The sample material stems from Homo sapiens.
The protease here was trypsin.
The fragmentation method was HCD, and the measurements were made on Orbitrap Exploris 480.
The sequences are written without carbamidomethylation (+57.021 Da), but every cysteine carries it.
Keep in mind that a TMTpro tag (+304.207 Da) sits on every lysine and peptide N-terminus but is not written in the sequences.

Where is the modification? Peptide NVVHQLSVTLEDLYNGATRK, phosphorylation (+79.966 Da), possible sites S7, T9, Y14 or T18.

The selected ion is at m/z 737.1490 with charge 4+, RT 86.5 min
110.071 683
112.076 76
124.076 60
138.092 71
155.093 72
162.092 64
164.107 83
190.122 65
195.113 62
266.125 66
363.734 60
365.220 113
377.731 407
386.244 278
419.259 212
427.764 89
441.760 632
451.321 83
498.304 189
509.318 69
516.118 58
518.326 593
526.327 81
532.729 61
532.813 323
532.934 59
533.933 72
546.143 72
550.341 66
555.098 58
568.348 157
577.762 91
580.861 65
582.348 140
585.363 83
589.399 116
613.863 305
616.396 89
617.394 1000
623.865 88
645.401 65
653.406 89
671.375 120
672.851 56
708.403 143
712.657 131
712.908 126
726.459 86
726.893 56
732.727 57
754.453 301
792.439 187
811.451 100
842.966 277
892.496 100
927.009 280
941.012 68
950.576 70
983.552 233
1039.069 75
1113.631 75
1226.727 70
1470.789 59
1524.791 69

It is on S7, making the peptide NVVHQLS(ph)VTLEDLYNGATRK. For y12++ at 842.966 and y13++ at 892.496, S7 gives a match and placement on T9 gives none. The fragment evidence, y8++ at 613.863, y11++ at 792.439 and y12++ at 842.966, agrees with S7 but not with Y14. Ion evidence (y8++ at 613.863, y11++ at 792.439 and y12++ at 842.966) fits S7, not T18.

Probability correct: 0.99
Ions assigned: b3 (617.394), H immonium (110.071), b5++ (441.760), b2 (518.326), b4++ (377.731), b7-H3PO4++ (532.813), y8++ (613.863), b4 (754.453), y14-H3PO4++ (927.009), y12++ (842.966), y15-H3PO4++ (983.552), b1 (419.259), b6++ (498.304), y11++ (792.439), b8-H3PO4++ (582.348), precursor-H3PO4++++ (712.657), precursor-H3PO4++++ iso1 (712.908), y9++ (671.375), a3 (589.399), b12-H3PO4++ (811.451), y13++ (892.496), a4 (726.459), y1 (451.321), y7 (1113.631), y6 (950.576), y8 (1226.727), int HQ (266.125), y10 (1470.789), b9-H2O++ (672.851), y10-H2O++ (726.893)